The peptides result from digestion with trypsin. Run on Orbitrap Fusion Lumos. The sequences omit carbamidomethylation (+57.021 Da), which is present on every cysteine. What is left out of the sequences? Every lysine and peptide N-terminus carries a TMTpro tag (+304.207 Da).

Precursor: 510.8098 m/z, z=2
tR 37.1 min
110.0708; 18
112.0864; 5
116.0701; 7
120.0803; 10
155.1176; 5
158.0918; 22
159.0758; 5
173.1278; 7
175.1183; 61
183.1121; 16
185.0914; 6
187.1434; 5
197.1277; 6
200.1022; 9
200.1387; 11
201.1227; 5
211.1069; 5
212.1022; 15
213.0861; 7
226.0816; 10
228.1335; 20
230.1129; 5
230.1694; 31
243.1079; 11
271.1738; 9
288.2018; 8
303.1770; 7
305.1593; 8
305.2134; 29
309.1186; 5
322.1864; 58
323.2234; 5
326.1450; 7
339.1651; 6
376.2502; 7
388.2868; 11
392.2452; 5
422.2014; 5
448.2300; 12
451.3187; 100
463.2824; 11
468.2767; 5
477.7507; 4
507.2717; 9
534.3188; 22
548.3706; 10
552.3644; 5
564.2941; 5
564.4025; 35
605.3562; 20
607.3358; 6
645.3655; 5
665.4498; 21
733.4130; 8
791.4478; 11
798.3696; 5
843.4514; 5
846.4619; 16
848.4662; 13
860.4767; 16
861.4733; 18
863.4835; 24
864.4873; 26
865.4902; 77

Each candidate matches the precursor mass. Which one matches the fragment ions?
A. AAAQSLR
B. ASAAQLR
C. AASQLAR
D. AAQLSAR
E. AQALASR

B, i.e. ASAAQLR.

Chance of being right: 99%
Ions assigned:
* 175.1183 = y1
* 288.2018 = y2
* 645.3655 = y6
* 376.2502 = b1
* 463.2824 = b2
* 534.3188 = b3
* 605.3562 = b4
* 733.4130 = b5
* 158.0918 = y1-NH3
* 271.1738 = y2-NH3
* 112.0864 = R-NH3 immonium
* 305.2134 = tag ion